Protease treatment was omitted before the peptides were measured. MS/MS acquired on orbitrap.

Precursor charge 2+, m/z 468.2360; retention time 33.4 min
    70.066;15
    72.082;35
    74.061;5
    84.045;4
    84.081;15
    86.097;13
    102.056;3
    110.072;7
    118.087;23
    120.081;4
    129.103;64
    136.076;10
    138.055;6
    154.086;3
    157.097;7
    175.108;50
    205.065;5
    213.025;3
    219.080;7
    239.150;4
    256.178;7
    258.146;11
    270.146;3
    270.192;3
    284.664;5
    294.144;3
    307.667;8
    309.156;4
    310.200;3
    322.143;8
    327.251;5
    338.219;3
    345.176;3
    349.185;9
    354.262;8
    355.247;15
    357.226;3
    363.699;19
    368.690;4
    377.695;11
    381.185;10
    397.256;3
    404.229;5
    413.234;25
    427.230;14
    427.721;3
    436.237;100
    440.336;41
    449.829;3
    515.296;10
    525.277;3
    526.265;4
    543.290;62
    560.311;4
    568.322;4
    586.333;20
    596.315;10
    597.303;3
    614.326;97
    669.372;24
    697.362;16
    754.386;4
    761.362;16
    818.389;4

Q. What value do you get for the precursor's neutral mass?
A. First m/z − 1.00728, then × 2: 934.457 Da.

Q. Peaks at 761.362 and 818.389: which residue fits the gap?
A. A difference of 57.027 is observed; it matches glycine (G), residue mass 57.021.

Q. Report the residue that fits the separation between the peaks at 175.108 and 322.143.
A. The separation is 147.035, consistent with methionine (M) with oxidation at residue mass 147.035.

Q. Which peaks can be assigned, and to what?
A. 118.09 = y1 +V | 175.11 = y2 +G | 322.14 = y3 +M(+15.99) | 270.19 = b2 +RL | 357.23 = b3 +S | 543.29 = b5 +GE | 614.33 = b6 +A | 307.67 = b6²⁺ | 761.36 = b7 +M(+15.99) | 381.19 = b7²⁺ | 818.39 = b8 +G | 157.10 = y2-H2O | 258.15 = y3-CH4SO | 525.28 = b5-H2O | 526.27 = b5-NH3 | 596.32 = b6-H2O | 597.30 = b6-NH3 | 697.36 = b7-CH4SO | 754.39 = b8-CH4SO | 515.30 = a5 | 586.33 = a6 | 436.24 = precursor-CH4SO²⁺ | 72.08 = imm V | 84.05 = imm E-H2O | 86.10 = imm L/I | 102.06 = imm E

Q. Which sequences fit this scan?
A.
* RLSGEAM(+15.99)GV (99%)

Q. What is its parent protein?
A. Low-density lipoprotein receptor-related protein 5 (LRP5, O75197), residues 1052 to 1060.

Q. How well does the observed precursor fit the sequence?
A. Error in ppm: +3.5 (calculated m/z 468.2344).